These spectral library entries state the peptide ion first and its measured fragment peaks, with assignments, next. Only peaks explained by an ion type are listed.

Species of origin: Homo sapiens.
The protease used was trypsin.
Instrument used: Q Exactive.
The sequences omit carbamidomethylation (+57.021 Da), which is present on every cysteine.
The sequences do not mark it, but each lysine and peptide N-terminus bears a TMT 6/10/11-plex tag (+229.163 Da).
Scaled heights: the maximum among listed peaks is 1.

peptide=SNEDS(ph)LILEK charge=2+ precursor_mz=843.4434
<pre>
230.1697	1.00 "cleaved tag"
289.2070	0.08 "a1"
317.2014	0.12 "b1"
376.2747	0.53 "y1"
403.2501	0.04 "a2"
431.2452	0.07 "b2"
487.3087	0.04 "y2-H2O"
505.3174	0.17 "y2"
532.2913	0.09 "a3"
560.2871	0.17 "b3"
618.4014	0.28 "y3"
657.3036	0.03 "b4-H2O"
675.3125	0.35 "b4"
731.4833	0.13 "y4"
744.3334	0.25 "b5-H3PO4"
794.4512	0.53 "precursor-H3PO4^2+"
857.4173	0.21 "b6-H3PO4"
913.5903	0.10 "y6-H3PO4"
970.4985	0.15 "b7-H3PO4"
1083.5835	0.06 "b8-H3PO4"
1212.6293	0.06 "b9-H3PO4"
</pre>
How sure: near certain, 99%

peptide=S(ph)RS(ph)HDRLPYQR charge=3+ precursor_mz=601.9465
<pre>
110.0712	0.36 "immonium H"
112.0868	0.41 "immonium R-NH3"
136.0755	0.36 "immonium Y"
157.1081	0.13 "y1-H2O"
158.0923	0.30 "y1-NH3"
175.1188	1.00 "y1"
228.1496	0.15 "b2-H3PO4^2+"
230.1699	0.83 "cleaved tag"
286.1505	0.11 "y2-NH3"
416.7422	0.39 "y6^2+"
546.2676	0.14 "y4-NH3"
563.2941	0.79 "y4"
577.2952	0.23 "y9-H3PO4^2+"
622.3021	0.11 "b3-H3PO4"
676.3764	0.40 "y5"
815.4502	0.15 "y6-NH3"
930.4798	0.13 "y7-NH3"
</pre>
How sure: near certain, 99%

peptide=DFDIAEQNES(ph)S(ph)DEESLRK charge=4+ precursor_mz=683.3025
<pre>
120.0805	0.05 "immonium F"
201.0870	0.04 "internal AE"
201.1233	0.08 "internal SL"
230.1699	0.31 "cleaved tag"
345.1964	0.11 "b1"
366.7496	0.07 "y4^2+"
376.2752	0.41 "y1"
431.2720	0.06 "y5^2+"
464.2715	0.04 "a2"
486.7865	0.05 "y6-H2O^2+"
492.2648	0.06 "b2"
495.7928	0.17 "y6^2+"
515.3503	0.04 "y2-NH3"
587.8160	0.06 "y8-H3PO4^2+"
607.2916	1.00 "b3"
692.3837	0.06 "a4"
715.4702	0.04 "y4-NH3"
720.3754	0.36 "b4"
791.4132	0.21 "b5"
920.4563	0.05 "b6"
1193.5132	0.03 "y17^2+"
</pre>
How sure: near certain, 99%

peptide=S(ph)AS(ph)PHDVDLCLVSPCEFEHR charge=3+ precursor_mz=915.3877
<pre>
110.0707	0.54 "immonium H"
133.0423	0.17 "immonium C(cam)"
175.1180	0.47 "y1"
207.1230	0.09 "internal PH-CO"
230.1689	0.20 "cleaved tag"
235.1176	0.21 "internal PH"
246.1255	0.15 "internal LC-CO"
253.0915	0.08 "internal HD"
258.0888	0.11 "internal PC"
274.1201	0.10 "internal LC"
295.1499	0.11 "y2-NH3"
312.1760	0.54 "y2"
350.1443	0.14 "internal PHD"
370.2263	0.12 "b2-H3PO4"
386.1709	0.26 "b5-H3PO4^2+"
387.1306	0.15 "internal PCE"
397.1659	0.11 "b1"
443.6839	0.75 "b6-H3PO4^2+"
492.6724	0.34 "b6^2+"
493.2193	0.15 "b7-H3PO4^2+"
537.2242	0.78 "b3-H3PO4"
542.2084	0.09 "b7^2+"
550.7311	1.00 "b8-H3PO4^2+"
564.2375	0.16 "internal PHDVD"
588.2848	0.22 "y4"
599.7190	0.58 "b8^2+"
607.2731	0.21 "b9-H3PO4^2+"
663.2393	0.10 "internal PCEFE"
717.3268	0.12 "y5"
877.3560	0.16 "y6"
957.3806	0.09 "y7-NH3"
974.4088	0.59 "y7"
1061.4398	0.72 "y8"
1160.5073	0.40 "y9"
1273.5919	0.15 "y10"
1433.6196	0.14 "y11"
</pre>
How sure: near certain, 99%